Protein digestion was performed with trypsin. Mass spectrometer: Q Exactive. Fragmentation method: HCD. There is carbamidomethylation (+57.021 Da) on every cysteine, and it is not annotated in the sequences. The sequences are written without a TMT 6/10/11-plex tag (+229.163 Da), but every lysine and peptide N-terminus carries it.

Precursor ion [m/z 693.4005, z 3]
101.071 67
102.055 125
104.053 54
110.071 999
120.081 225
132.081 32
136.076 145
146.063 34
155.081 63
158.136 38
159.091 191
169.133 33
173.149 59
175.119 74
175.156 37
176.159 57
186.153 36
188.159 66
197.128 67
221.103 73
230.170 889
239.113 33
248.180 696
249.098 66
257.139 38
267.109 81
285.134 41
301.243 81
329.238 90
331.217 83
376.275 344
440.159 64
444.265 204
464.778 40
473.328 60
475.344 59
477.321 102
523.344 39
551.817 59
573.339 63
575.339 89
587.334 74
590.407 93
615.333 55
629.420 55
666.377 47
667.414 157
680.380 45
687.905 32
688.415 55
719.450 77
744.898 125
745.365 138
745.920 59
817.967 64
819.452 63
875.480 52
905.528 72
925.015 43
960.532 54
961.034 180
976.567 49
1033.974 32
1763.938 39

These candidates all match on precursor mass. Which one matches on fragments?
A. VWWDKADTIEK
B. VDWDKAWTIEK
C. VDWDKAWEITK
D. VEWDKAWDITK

VDWDKAWEITK, labeled C.

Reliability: 0.99
What each peak is:
102.055	immonium E
159.091	immonium W
230.170	tag ion
301.243	a1
329.238	b1
376.275	y1
444.265	b2
477.321	y2
551.817	b5++
587.334	b6++
590.407	y3
667.414	y7++
680.380	b7++
719.450	y4
744.898	b8++
745.365	b4
817.967	y9++
875.480	y10++
905.528	y5
976.567	y6